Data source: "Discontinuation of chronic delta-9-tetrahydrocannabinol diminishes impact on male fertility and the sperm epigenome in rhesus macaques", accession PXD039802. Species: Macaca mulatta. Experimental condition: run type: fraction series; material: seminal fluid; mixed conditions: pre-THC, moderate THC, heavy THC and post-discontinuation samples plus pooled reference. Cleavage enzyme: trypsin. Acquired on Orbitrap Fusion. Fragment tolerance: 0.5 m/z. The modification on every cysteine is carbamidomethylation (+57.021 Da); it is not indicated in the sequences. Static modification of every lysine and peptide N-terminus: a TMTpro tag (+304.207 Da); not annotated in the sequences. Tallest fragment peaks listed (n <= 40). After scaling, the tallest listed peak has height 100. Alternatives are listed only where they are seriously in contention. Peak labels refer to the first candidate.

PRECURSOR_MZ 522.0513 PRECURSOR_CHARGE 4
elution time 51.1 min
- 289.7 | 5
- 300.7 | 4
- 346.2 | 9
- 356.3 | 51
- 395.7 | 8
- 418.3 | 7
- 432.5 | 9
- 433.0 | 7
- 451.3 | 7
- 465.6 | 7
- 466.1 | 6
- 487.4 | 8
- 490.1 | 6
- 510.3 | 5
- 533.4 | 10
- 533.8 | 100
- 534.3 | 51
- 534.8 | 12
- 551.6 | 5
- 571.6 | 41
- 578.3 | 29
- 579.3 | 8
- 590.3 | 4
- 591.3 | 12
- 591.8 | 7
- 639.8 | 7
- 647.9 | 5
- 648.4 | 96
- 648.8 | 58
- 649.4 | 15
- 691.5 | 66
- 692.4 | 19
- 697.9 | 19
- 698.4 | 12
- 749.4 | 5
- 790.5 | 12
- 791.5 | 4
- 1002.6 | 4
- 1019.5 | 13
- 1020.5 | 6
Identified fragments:
- 451.3: y1 +K
- 533.8: y6++
- 356.3: y6+++
- 591.3: y7++ +D
- 648.4: y8++ +N
- 432.5: y8+++
- 697.9: y9++ +V
- 418.3: b1 +I
- 578.3: b2 +C
- 691.5: b3 +L
- 346.2: b3++
- 790.5: b4 +V
- 1019.5: b6 +ND
- 510.3: b6++
- 749.4: b10++
- 1002.6: b6-NH3
- 579.3: b2 iso1
- 692.4: b3 iso1
- 791.5: b4 iso1
- 1020.5: b6 iso1
Peptide: ICLVNDPRPQHK - 0.98
Mass error: -2.4 ppm
Cleavages seen: 8 of 11
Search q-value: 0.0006
Neutral mass: 2084.176 Da